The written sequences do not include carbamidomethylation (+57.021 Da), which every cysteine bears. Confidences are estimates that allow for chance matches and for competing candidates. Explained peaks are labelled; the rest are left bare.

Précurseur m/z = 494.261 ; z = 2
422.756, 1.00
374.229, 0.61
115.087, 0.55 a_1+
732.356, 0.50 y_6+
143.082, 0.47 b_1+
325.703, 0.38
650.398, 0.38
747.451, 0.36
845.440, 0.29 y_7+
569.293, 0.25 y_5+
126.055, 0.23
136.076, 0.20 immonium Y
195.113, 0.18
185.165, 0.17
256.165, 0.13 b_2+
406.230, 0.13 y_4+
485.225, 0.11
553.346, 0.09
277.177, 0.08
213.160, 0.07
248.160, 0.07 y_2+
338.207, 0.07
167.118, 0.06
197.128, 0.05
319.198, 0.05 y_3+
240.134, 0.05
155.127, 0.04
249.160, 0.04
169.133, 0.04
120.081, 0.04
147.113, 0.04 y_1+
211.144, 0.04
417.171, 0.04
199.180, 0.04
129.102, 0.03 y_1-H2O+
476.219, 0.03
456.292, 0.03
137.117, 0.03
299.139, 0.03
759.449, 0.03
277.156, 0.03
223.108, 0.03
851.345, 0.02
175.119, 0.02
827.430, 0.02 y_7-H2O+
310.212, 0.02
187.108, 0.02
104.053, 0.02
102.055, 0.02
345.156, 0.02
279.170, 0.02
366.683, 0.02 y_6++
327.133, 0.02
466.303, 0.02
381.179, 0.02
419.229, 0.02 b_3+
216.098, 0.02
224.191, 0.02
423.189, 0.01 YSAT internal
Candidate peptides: {"[Carbamyl]-VLYYSATK": "firm"}
Elemental formula: C46H70N10O14
Theoretical neutral mass: 986.5073 Da
From protein: DNA (cytosine-5)-methyltransferase 1 (DNMT1, P26358)
Measured neutral mass: 986.507 Da

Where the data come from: The sample under study is from Homo sapiens. Recorded for this sample: material: cells; strain: 143B.TK- and its rho0 derivative (mixed); method: SILAC labelling, Q Exactive; silac mix: rho0 cells versus parental 143B.TK- cells. Proteins were cut into peptides with trypsin. Fragmentation | HCD.